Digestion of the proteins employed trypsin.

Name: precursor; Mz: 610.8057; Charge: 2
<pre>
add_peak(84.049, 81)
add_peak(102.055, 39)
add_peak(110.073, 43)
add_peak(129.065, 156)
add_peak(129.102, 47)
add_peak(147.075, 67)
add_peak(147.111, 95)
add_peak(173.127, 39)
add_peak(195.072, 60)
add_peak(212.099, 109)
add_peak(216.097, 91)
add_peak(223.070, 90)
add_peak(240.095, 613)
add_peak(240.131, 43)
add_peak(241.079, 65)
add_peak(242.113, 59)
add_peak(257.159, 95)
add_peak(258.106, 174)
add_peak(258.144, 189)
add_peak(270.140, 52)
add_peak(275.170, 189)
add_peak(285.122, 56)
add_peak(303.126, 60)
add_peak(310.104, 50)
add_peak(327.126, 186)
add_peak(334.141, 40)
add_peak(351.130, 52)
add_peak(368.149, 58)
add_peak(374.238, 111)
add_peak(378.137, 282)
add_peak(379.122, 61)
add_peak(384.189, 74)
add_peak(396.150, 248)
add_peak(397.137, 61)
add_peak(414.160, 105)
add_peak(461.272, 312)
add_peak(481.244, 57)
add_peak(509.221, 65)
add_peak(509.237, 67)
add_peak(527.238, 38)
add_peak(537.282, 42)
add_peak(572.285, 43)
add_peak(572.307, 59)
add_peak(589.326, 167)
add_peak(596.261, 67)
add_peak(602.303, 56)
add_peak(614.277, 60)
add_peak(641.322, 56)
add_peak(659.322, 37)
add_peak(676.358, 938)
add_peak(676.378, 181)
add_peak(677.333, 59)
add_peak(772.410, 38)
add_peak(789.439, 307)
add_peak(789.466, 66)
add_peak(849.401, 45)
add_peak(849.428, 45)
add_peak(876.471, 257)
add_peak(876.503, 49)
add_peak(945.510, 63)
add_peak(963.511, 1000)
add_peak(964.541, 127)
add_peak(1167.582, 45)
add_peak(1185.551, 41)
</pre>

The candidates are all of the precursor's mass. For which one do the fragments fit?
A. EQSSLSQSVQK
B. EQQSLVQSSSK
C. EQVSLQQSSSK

Final answer: A, EQSSLSQSVQK. Match counts for b and y ions: 10 for A, 3 for B and 3 for C.

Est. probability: 99%
Ion assignments:
a1+: 102.055
y1-H2O+: 129.102
y1+: 147.111
int. QS: 216.097
b2-H2O+: 240.095
b2-NH3+: 241.079
y2-H2O+: 257.159
b2+: 258.106
y2-NH3+: 258.144
y2+: 275.170
int. QSS: 303.126
b3-H2O+: 327.126
y3+: 374.238
b4-H2O+: 414.160
y4+: 461.272
b5-H2O+: 527.238
y10-H2O++: 537.282
y5-NH3+: 572.307
y5+: 589.326
b6-H2O+: 614.277
y6+: 676.358
y7-NH3+: 772.410
y7+: 789.439
y8+: 876.471
y9+: 963.511